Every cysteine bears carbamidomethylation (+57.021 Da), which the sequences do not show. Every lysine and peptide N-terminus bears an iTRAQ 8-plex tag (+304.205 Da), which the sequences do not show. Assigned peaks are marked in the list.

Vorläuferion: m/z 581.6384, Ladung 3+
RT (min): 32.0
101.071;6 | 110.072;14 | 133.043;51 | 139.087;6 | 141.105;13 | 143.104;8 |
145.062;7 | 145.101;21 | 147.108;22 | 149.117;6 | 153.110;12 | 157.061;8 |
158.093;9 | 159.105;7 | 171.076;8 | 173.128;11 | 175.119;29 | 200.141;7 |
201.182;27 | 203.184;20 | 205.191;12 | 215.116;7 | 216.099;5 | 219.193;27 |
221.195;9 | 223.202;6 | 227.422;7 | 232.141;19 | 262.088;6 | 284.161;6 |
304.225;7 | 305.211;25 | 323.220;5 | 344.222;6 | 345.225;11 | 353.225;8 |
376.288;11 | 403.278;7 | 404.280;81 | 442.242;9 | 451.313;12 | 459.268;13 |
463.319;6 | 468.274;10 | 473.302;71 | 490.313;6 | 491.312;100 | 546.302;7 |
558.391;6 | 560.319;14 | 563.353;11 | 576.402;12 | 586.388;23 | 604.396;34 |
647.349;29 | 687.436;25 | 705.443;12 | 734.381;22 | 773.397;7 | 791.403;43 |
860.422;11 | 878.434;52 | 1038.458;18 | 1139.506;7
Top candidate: no reliable match
Precursor neutral mass: 1741.893 Da

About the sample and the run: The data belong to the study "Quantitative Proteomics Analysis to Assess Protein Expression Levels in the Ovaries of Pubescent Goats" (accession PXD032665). Derived from Capra hircus. Sample details: strain: Anhui white goat; material: ovary; itraq mix: prepubertal and pubertal ovaries. Enzymatic digestion was performed using trypsin. MS/MS acquired on Q Exactive HF.